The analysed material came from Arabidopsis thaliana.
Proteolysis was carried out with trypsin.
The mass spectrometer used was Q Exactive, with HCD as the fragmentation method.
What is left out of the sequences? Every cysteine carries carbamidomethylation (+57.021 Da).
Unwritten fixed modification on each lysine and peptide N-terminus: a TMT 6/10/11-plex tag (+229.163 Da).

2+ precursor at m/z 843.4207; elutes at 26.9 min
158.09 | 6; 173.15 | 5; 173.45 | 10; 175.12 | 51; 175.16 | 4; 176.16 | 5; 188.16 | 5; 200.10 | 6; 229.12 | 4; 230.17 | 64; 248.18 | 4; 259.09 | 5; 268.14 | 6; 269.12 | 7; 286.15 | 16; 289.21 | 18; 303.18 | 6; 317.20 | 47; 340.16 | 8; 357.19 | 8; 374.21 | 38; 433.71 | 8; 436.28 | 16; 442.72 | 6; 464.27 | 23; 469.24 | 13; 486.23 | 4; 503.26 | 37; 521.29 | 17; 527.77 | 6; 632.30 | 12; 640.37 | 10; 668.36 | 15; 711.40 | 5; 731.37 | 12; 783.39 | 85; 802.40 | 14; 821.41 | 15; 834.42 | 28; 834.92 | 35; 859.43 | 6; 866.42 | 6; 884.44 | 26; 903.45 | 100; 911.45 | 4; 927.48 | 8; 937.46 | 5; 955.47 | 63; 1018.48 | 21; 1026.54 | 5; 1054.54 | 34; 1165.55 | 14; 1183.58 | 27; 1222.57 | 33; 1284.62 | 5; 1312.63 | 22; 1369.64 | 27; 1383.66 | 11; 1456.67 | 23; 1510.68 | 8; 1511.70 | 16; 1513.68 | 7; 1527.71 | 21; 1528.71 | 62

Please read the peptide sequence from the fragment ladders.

Precursor record: m/z 843.4207 | charge 2+ | neutral mass 1684.827 Da.

y ladder (C-terminus first), start = water + proton (19.018):
y1 175.12: +156.10 = R
y2 303.18: +128.06 = Q
y3 374.21: +71.03 = A
y4 503.26: +129.05 = E
y5 632.30: +129.04 = E
y6 731.37: +99.07 = V
y7 802.40: +71.03 = A
y8 903.45: +101.05 = T
y9 1018.48: +115.03 = D
y10 1165.55: +147.07 = F
y11 1222.57: +57.02 = G
y12 1369.64: +147.07 = F
Difference between MH+ and the last y ion: 316.19 = S with the terminal +229.16

b-ion ladder, read starting at the N-terminus, from a single proton (1.007):
b1 317.20: +316.19 = S with the terminal +229.16
b2 464.27: +147.07 = F
b3 521.29: +57.02 = G
b4 668.36: +147.07 = F
b5 783.39: +115.03 = D
b6 884.44: +101.05 = T
b7 955.47: +71.03 = A
b8 1054.54: +99.07 = V
b9 1183.58: +129.04 = E
b10 1312.63: +129.05 = E
b11 1383.66: +71.03 = A
(MH+ - H2O) less the final b ion: 284.16 = maybe Q + R; order not shown

Sequence matched: SFGFDTAVEEAQR (theoretical mass 1684.826 Da).

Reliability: almost certain
Ions assigned:
m/z 158.09: y1-NH3
m/z 175.12: y1
m/z 200.10: int AQ
m/z 229.12: int VE
m/z 230.17: tag ion
m/z 259.09: int EE
m/z 286.15: y2-NH3
m/z 289.21: a1
m/z 303.18: y2
m/z 317.20: b1
m/z 357.19: y3-NH3
m/z 374.21: y3
m/z 436.28: a2
m/z 464.27: b2
m/z 486.23: y4-NH3
m/z 503.26: y4
m/z 521.29: b3
m/z 632.30: y5
m/z 640.37: a4
m/z 668.36: b4
m/z 731.37: y6
m/z 783.39: b5
m/z 802.40: y7
m/z 834.42: p-H2O^2+
m/z 834.92: p-H2O^2+ 13C
m/z 866.42: b6-H2O
m/z 884.44: b6
m/z 903.45: y8
m/z 937.46: b7-H2O
m/z 955.47: b7
m/z 1018.48: y9
m/z 1054.54: b8
m/z 1165.55: y10
m/z 1183.58: b9
m/z 1222.57: y11
m/z 1312.63: b10
m/z 1369.64: y12
m/z 1383.66: b11